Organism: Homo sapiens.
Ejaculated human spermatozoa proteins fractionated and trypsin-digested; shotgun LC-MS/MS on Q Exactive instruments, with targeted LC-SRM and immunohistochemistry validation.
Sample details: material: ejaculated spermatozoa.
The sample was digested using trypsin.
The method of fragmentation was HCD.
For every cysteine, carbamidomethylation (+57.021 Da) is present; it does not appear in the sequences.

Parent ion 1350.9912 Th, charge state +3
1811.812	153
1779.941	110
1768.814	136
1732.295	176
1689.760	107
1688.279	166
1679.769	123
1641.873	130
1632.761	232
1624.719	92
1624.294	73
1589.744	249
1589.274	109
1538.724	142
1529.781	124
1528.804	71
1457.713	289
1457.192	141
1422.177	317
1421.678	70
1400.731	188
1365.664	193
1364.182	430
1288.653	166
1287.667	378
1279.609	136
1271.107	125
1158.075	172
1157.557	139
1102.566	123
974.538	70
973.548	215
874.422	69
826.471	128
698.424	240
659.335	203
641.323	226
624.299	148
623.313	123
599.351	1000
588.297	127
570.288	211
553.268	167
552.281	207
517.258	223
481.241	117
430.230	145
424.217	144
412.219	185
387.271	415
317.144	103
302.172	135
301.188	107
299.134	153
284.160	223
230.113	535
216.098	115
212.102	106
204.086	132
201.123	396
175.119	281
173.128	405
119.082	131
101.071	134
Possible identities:
#1 SLTQSAAQSTYADGIQDYWADHLQLGQEFQVPDVLR, 99%
Chemical formula: C179H268N48O60
Calculated mass: 4049.9395 Da
Error: +3.0 ppm
Intensity explained: 65%
From protein: Protein SPATA31F1 (SPATA31F1, Q6ZU69)
Taxon: Homo sapiens
Neutral mass: 4049.952 Da
Peak annotations: y5 (599.351); internal TQ (230.113); y23^2+ (1364.182); y3 (387.271); a2 (173.128); b2 (201.123); y11 (1287.667); y1 (175.119); y6 (698.424); y28^2+ (1632.761); b7-18 (641.323); b3-18 (284.160); b5 (517.258); y8 (973.548); b6-18 (570.288); b7 (659.335); y12 (1400.731); b4-18 (412.219); y29-17^2+ (1688.279); internal TQS-18 (299.134); b4 (430.230); y26^2+ (1538.724); y25^2+ (1457.192); b3 (302.172); Imm-Q (101.071); y14 (1641.873); y7 (826.471); b6 (588.297); internal QS (216.098); y27^2+ (1589.274); internal TQ-18 (212.102); internal TQS (317.144); y28-17^2+ (1624.294); y13 (1528.804); y24^2+ (1421.678); b9 (874.422)